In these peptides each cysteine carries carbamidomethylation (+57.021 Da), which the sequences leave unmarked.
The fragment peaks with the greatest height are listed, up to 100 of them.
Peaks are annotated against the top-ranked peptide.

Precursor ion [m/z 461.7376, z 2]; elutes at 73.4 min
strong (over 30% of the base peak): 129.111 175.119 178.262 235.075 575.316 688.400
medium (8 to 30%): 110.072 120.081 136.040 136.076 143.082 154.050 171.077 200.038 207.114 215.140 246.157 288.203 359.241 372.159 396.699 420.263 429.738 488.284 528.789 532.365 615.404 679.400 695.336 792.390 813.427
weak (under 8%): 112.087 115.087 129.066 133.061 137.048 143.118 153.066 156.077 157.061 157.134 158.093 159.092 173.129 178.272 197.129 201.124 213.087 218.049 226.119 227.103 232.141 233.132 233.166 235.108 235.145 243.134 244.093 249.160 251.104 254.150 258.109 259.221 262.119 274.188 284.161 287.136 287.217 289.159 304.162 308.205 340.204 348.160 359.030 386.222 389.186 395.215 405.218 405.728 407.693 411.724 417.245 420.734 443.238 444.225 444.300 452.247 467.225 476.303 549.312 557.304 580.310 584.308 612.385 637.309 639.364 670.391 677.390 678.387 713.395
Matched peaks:
112.087,R-NH3 immonium
158.093,y1-NH3+
171.077,b2-CH4SO+
175.119,y1+
235.075,b2+
284.161,b3-CH4SO+
287.136,y2-NH3+
304.162,y2+
348.160,b3+
417.245,y3+
429.738,p-CH4SO++
488.284,y4+
557.304,y5-H2O+
575.316,y5+
670.391,y6-H2O+
688.400,y6+
Proposed peptide: SM[Oxidation]LSALER [99%]
Modified residues: oxidation on M2
Elemental formula: C37H67N11O14S
Bond coverage: 6 of 7
Source protein: Protein GrpE (grpE, Q2KD99)
Neutral mass: 921.461 Da

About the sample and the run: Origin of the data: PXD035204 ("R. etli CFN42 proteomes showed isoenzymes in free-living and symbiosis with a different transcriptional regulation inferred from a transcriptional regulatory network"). Organism: Rhizobium etli CFN 42. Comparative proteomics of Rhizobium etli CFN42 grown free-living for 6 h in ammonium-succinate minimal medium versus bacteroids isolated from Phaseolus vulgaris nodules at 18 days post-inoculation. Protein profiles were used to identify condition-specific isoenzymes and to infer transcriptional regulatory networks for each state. Sample details: strain: CFN42; material: free-living cells; setting: free-living culture; time: 6 h growth; medium: minimal medium with ammonium chloride and succinate. Digestion of the proteins employed trypsin. Measured on LTQ (HCD).